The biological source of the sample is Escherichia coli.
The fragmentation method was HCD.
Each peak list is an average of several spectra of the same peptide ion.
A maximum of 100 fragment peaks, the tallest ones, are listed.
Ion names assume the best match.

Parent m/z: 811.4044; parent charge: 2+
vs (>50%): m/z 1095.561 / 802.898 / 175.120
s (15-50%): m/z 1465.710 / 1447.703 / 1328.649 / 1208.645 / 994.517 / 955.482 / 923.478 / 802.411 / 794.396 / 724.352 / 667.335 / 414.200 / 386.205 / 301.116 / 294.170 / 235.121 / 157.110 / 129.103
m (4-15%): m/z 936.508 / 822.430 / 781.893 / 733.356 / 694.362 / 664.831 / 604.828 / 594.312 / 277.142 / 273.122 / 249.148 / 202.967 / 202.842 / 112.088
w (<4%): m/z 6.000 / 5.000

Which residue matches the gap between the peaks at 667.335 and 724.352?
The step is 57.017; glycine (G) has residue mass 57.021 and matches it.

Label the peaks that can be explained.
- 802.898: precursor-NH3++
- 175.120: y1
- 1328.649: y11
- 157.110: y1-H2O
- 1465.710: y12
- 724.352: b6
- 294.170: b2
- 955.482: y8
- 1447.703: b12
- 802.411: precursor-H2O++
- 235.121: internal HP
- 667.335: b5
- 733.356: y12++
- 277.142: b2-NH3
- 664.831: y11++
- 594.312: b10++
- 112.088: imm R-NH3
- 936.508: b8

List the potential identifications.
RHPFEGVLHNMER, secure